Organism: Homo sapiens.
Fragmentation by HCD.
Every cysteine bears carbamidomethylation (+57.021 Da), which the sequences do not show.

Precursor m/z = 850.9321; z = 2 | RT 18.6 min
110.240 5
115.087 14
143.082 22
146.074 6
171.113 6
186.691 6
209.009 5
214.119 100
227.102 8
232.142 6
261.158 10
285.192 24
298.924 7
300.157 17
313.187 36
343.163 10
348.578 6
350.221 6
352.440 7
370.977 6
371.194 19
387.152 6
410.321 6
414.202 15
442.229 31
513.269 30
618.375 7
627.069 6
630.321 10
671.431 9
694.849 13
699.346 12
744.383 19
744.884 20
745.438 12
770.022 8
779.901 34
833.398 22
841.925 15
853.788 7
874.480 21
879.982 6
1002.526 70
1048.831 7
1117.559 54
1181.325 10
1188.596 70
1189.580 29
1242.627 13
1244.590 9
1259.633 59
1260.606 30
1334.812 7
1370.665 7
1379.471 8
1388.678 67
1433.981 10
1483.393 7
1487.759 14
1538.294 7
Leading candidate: AAAVEAAN(+0.98)GAEQTRVNK
Confidence: 99%
Other contenders: none
Modifications: deamidation on N8; Formula: C69H117N23O27; Precursor error: +0.4 ppm; Explained intensity: 73%; Protein: Smoothelin (SMTN, P53814); Species: Homo sapiens; Neutral mass: 1699.850 Da; Order not shown by the fragments: G9-A10, Q12-V15, N16-K17
Assignments:
| m/z | ion |
|---|---|
| 214.119 | b3 |
| 1188.596 | y11 |
| 1002.526 | y9 |
| 1388.678 | y13 |
| 1259.633 | y12 |
| 1117.559 | y10 |
| 313.187 | b4 |
| 779.901 | y15++ |
| 442.229 | b5 |
| 513.269 | b6 |
| 285.192 | a4 |
| 143.082 | b2 |
| 874.480 | y7 |
| 744.884 | y14++ M+1 |
| 744.383 | y14++ |
| 371.194 | AAVE internal |
| 300.157 | AVE internal |
| 841.925 | p-H2O++ |
| 115.087 | a2 |
| 1487.759 | y14 |
| 694.849 | y13++ |
| 1242.627 | y12-NH3 |
| 745.438 | y6 |
| 261.158 | y2 |
| 630.321 | y12++ |
| 1370.665 | y13-H2O |
| 171.113 | AV internal |
| 387.152 | EAAN(+0.98) internal |